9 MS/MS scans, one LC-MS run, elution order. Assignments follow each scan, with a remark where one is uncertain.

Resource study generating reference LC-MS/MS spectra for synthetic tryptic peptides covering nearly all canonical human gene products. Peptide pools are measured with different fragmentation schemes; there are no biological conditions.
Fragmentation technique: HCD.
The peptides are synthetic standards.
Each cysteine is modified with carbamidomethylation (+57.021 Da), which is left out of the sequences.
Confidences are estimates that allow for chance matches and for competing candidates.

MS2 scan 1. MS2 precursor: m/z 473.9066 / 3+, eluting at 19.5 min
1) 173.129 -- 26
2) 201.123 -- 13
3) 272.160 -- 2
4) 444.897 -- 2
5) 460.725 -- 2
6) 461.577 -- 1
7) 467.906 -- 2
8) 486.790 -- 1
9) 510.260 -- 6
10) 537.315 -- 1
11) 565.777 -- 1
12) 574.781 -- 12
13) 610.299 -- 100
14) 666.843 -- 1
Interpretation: SLAEVEAGKDASSR
Chance of being right: 0.90
Peaks accounted for:
m/z 173.129: a2
m/z 201.123: b2
m/z 272.160: b3
m/z 444.897: y13³⁺
m/z 460.725: y9²⁺
m/z 467.906: parent-H2O³⁺
m/z 510.260: y10²⁺
m/z 565.777: y11-H2O²⁺
m/z 574.781: y11²⁺
m/z 610.299: y12²⁺
m/z 666.843: y13²⁺

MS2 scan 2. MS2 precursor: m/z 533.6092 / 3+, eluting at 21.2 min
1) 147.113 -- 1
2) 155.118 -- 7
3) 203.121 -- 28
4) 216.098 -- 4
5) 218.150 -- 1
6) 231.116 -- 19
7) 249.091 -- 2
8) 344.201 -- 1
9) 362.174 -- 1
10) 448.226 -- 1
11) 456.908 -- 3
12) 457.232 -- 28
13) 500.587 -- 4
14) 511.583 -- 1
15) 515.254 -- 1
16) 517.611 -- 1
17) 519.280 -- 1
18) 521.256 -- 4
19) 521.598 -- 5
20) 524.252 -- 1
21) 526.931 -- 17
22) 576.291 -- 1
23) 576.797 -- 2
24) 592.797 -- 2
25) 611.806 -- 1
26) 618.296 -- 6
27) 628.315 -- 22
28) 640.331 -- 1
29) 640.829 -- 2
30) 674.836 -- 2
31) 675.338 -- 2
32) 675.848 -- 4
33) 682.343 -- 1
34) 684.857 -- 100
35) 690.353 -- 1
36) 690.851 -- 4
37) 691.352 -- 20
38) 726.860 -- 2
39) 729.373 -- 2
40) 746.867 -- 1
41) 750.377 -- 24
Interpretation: VMIARDPSTCHLAK
Chance of being right: 0.99
Peaks accounted for:
m/z 147.113: y1
m/z 203.121: a2
m/z 218.150: y2
m/z 231.116: b2
m/z 344.201: b3
m/z 448.226: y8-H2O²⁺
m/z 456.908: y12³⁺
m/z 457.232: y8²⁺
m/z 500.587: y13³⁺
m/z 592.797: y10²⁺
m/z 675.848: y12-H2O²⁺
m/z 684.857: y12²⁺
m/z 726.860: b13²⁺
m/z 729.373: y6
m/z 750.377: y13²⁺

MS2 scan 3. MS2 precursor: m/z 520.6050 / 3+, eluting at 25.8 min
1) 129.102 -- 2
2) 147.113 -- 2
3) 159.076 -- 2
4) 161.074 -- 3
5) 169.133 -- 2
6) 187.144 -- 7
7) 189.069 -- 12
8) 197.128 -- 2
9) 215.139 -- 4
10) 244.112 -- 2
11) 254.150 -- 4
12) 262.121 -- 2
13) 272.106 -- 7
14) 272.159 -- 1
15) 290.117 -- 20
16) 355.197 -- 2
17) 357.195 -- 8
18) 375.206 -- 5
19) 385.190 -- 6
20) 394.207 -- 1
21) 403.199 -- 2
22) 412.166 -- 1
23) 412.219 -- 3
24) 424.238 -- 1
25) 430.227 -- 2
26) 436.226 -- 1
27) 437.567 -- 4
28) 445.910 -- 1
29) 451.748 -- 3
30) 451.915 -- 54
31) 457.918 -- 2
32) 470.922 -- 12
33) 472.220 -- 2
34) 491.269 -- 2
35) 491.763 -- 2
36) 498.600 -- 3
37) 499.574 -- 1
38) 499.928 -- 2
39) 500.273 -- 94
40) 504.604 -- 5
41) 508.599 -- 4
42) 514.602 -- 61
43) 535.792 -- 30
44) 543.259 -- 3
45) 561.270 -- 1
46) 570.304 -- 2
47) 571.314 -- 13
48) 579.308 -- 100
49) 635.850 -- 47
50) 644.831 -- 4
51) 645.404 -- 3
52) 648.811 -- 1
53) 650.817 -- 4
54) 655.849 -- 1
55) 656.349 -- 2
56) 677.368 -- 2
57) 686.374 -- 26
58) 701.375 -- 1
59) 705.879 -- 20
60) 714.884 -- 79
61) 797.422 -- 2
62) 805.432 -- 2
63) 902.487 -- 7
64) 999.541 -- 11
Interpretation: MGTLSAPPCTQRIK
Chance of being right: 0.99
Peaks accounted for:
m/z 129.102: y1-H2O
m/z 147.113: y1
m/z 159.076: GT internal
m/z 161.074: a2
m/z 187.144: TL-CO internal
m/z 189.069: b2
m/z 197.128: TL-H2O internal
m/z 215.139: TL internal
m/z 254.150: GTL-H2O internal
m/z 262.121: a3
m/z 272.106: b3-H2O
m/z 272.159: GTL internal
m/z 290.117: b3
m/z 375.206: a4
m/z 385.190: b4-H2O
m/z 403.199: b4
m/z 424.238: y11³⁺
m/z 451.748: y7²⁺
m/z 457.918: y12³⁺
m/z 472.220: b5-H2O
m/z 491.269: y8-H2O²⁺
m/z 491.763: y8-NH3²⁺
m/z 500.273: y8²⁺
m/z 514.602: parent-H2O³⁺
m/z 535.792: y9²⁺
m/z 543.259: b6-H2O
m/z 561.270: b6
m/z 570.304: y10-H2O²⁺
m/z 579.308: y10²⁺
m/z 635.850: y11²⁺
m/z 645.404: y5
m/z 650.817: b12²⁺
m/z 677.368: y12-H2O²⁺
m/z 686.374: y12²⁺
m/z 705.879: y13-H2O²⁺
m/z 714.884: y13²⁺
m/z 805.432: y6
m/z 902.487: y7
m/z 999.541: y8

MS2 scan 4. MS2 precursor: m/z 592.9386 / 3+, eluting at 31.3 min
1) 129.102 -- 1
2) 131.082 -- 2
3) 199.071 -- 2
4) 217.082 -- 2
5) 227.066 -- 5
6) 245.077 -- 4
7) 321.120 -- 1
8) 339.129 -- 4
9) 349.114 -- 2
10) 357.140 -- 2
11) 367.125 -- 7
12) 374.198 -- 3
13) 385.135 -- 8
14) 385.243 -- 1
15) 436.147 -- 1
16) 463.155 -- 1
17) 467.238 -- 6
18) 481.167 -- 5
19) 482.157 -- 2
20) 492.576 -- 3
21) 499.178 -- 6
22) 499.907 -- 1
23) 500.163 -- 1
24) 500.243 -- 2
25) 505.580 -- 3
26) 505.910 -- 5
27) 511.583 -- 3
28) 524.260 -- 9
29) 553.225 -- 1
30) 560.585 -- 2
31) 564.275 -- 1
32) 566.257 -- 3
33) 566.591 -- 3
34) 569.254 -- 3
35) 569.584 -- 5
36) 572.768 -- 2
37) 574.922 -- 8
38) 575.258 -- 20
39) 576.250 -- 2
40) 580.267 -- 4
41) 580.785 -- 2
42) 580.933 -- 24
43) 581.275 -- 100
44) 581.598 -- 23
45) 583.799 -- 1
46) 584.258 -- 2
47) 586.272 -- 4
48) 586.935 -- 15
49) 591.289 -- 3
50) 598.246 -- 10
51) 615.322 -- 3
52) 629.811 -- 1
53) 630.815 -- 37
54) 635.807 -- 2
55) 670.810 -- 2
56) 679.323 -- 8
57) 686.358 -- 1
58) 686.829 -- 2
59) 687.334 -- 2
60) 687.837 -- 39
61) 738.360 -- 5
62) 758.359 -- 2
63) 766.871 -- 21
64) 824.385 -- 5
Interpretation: EDGTNVNNWRWTER
Chance of being right: 0.99
Peaks accounted for:
m/z 217.082: a2
m/z 227.066: b2-H2O
m/z 245.077: b2
m/z 374.198: y5²⁺
m/z 385.135: b4-H2O
m/z 467.238: y6²⁺
m/z 492.576: y11³⁺
m/z 499.178: b5-H2O
m/z 500.163: b5-NH3
m/z 511.583: y12³⁺
m/z 524.260: y7²⁺
m/z 572.768: y8-NH3²⁺
m/z 581.275: y8²⁺
m/z 586.935: parent-H2O³⁺
m/z 591.289: y4
m/z 598.246: b6-H2O
m/z 630.815: y9²⁺
m/z 679.323: y10-NH3²⁺
m/z 687.837: y10²⁺
m/z 738.360: y11²⁺
m/z 758.359: y12-NH3²⁺
m/z 766.871: y12²⁺
m/z 824.385: y13²⁺

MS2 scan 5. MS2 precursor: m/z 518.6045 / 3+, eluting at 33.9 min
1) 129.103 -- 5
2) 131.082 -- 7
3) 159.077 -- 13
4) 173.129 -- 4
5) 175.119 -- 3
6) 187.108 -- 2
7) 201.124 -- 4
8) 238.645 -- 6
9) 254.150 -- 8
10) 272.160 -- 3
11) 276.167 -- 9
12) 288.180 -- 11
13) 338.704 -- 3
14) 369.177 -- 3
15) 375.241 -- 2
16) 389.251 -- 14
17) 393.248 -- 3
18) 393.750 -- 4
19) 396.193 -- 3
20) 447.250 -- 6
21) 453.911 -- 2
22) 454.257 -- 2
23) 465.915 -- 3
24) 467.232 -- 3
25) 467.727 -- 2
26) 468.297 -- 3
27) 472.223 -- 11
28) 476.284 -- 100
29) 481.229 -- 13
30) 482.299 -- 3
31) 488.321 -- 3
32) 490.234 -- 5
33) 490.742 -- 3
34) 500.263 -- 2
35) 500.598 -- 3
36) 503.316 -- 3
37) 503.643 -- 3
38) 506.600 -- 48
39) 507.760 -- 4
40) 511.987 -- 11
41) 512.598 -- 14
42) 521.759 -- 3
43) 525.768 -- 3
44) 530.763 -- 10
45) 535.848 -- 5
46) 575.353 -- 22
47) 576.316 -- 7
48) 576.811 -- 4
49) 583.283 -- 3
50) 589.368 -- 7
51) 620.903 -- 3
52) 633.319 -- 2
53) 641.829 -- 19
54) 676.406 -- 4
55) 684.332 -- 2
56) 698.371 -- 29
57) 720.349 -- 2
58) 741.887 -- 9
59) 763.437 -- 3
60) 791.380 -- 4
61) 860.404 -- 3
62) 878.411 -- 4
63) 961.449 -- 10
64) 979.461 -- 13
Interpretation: ASLMKMESTVSITR
Chance of being right: 0.99
Peaks accounted for:
m/z 131.082: a2
m/z 159.077: b2
m/z 173.129: SL-CO internal
m/z 175.119: y1
m/z 187.108: VS internal
m/z 201.124: SL internal
m/z 238.645: y4²⁺
m/z 254.150: b3-H2O
m/z 272.160: b3
m/z 276.167: y2
m/z 288.180: y5²⁺
m/z 338.704: y6²⁺
m/z 389.251: y3
m/z 396.193: b7²⁺
m/z 465.915: y12³⁺
m/z 476.284: y4
m/z 481.229: b9-H2O²⁺
m/z 490.234: b9²⁺
m/z 512.598: parent-H2O³⁺
m/z 530.763: b10-H2O²⁺
m/z 575.353: y5
m/z 583.283: b11²⁺
m/z 633.319: y11-NH3²⁺
m/z 641.829: y11²⁺
m/z 676.406: y6
m/z 698.371: y12²⁺
m/z 741.887: y13²⁺
m/z 763.437: y7
m/z 791.380: b7
m/z 860.404: b8-H2O
m/z 878.411: b8
m/z 961.449: b9-H2O
m/z 979.461: b9

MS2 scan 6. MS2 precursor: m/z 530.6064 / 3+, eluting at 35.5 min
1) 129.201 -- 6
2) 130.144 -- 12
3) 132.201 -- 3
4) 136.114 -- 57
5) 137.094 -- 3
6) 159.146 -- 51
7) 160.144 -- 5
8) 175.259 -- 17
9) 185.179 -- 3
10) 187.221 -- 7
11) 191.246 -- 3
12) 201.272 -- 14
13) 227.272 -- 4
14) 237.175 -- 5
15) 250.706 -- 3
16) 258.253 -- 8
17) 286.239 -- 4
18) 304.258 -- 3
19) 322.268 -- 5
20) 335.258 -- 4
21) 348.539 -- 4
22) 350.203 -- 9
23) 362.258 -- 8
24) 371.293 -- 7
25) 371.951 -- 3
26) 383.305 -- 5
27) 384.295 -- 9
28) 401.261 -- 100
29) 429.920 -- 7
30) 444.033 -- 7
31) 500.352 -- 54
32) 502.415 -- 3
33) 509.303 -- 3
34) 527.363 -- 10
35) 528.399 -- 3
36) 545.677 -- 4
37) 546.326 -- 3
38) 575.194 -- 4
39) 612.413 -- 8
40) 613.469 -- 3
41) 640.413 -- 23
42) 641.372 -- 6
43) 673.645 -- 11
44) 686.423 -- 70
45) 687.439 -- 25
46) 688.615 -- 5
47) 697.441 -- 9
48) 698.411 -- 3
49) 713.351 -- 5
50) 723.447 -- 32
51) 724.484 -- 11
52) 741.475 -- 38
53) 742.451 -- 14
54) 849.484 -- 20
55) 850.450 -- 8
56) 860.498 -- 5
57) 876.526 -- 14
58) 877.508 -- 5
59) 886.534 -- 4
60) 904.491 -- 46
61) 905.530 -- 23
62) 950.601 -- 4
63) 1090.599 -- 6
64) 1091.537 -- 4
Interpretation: RPEGSLTYWVPER
Chance of being right: 0.60
Lower-ranked matches: something else - 0.40
Peaks accounted for: no assignments

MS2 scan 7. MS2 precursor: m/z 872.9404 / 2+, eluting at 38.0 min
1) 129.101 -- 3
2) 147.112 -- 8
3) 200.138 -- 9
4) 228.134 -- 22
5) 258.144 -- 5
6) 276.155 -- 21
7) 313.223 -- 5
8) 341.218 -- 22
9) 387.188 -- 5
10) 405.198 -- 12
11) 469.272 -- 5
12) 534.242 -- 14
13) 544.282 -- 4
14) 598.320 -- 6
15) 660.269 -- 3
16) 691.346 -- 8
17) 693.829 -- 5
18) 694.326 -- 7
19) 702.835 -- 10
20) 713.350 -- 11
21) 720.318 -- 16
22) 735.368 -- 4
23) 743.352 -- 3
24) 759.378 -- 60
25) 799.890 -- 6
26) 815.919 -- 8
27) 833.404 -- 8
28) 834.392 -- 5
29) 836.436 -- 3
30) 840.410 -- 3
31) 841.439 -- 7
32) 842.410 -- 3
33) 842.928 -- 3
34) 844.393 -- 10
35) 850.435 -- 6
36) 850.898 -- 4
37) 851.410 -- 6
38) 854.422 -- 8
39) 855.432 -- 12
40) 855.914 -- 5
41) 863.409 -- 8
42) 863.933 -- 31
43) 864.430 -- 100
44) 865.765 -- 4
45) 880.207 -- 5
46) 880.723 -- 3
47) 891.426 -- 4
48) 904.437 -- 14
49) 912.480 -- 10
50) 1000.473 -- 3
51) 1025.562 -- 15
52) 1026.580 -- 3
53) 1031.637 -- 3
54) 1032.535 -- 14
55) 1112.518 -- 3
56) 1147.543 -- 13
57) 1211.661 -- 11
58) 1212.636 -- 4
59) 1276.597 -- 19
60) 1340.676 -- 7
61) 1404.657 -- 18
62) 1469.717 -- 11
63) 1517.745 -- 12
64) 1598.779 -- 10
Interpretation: NLLQEDKALWEEEK
Chance of being right: 0.99
Peaks accounted for:
m/z 129.101: y1-H2O
m/z 147.112: y1
m/z 200.138: a2
m/z 228.134: b2
m/z 258.144: y2-H2O
m/z 276.155: y2
m/z 313.223: a3
m/z 341.218: b3
m/z 387.188: y3-H2O
m/z 405.198: y3
m/z 469.272: b4
m/z 534.242: y4
m/z 598.320: b5
m/z 693.829: y11-H2O²⁺
m/z 694.326: y11-NH3²⁺
m/z 702.835: y11²⁺
m/z 713.350: b6
m/z 720.318: y5
m/z 735.368: b12²⁺
m/z 759.378: y12²⁺
m/z 799.890: b13²⁺
m/z 815.919: y13²⁺
m/z 833.404: y6
m/z 841.439: b7
m/z 863.933: parent-H2O²⁺
m/z 864.430: parent-NH3²⁺
m/z 904.437: y7
m/z 912.480: b8
m/z 1025.562: b9
m/z 1032.535: y8
m/z 1276.597: y10
m/z 1340.676: b11
m/z 1404.657: y11
m/z 1469.717: b12
m/z 1517.745: y12
m/z 1598.779: b13

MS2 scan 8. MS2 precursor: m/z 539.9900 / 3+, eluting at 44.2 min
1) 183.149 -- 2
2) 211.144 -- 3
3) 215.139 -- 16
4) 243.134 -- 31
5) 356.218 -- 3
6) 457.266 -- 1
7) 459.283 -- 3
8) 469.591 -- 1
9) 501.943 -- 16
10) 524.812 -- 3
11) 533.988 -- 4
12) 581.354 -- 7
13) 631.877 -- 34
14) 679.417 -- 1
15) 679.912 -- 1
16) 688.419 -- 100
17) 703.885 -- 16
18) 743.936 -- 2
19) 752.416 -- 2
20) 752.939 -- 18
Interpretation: LEITIQNAKAYLLK
Chance of being right: 0.90
Peaks accounted for:
m/z 215.139: a2
m/z 243.134: b2
m/z 356.218: b3
m/z 457.266: b4
m/z 459.283: y12³⁺
m/z 524.812: y9²⁺
m/z 533.988: parent-H2O³⁺
m/z 581.354: y10²⁺
m/z 631.877: y11²⁺
m/z 679.417: y12-H2O²⁺
m/z 679.912: y12-NH3²⁺
m/z 688.419: y12²⁺
m/z 743.936: y13-H2O²⁺
m/z 752.939: y13²⁺

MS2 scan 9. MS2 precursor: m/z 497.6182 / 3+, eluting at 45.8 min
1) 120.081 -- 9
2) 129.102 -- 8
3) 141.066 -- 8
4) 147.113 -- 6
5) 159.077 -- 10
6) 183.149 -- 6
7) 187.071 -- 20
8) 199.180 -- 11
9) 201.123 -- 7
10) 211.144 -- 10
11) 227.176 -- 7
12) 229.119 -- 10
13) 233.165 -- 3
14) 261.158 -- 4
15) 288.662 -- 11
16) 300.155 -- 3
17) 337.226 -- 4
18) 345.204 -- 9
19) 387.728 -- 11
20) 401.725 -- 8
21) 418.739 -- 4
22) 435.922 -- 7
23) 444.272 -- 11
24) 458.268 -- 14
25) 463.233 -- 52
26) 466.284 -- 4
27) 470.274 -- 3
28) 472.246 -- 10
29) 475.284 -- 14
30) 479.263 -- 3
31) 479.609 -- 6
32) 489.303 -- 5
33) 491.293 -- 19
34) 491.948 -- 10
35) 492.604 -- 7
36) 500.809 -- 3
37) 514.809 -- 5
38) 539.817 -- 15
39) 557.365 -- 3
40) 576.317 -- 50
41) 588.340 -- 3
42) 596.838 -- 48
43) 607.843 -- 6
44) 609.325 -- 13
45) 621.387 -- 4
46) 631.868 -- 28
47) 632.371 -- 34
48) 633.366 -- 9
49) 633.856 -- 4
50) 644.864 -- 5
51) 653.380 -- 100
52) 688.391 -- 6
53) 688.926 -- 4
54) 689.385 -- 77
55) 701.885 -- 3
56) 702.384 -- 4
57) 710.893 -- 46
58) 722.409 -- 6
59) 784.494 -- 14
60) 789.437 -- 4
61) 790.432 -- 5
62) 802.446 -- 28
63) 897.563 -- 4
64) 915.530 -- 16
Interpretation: IDGKAGLFLLGCVK
Chance of being right: 0.99
Peaks accounted for:
m/z 120.081: Imm-F
m/z 129.102: y1-H2O
m/z 147.113: y1
m/z 199.180: LL-CO internal
m/z 201.123: a2
m/z 227.176: LL internal
m/z 229.119: b2
m/z 233.165: LF-CO internal
m/z 261.158: LF internal
m/z 288.662: y5²⁺
m/z 345.204: y6²⁺
m/z 401.725: b8²⁺
m/z 418.739: y7²⁺
m/z 458.268: b9²⁺
m/z 463.233: y4
m/z 475.284: y8²⁺
m/z 514.809: b10²⁺
m/z 576.317: y5
m/z 631.868: y12²⁺
m/z 632.371: y12²⁺ isotope
m/z 689.385: y13²⁺
m/z 802.446: b8
m/z 915.530: b9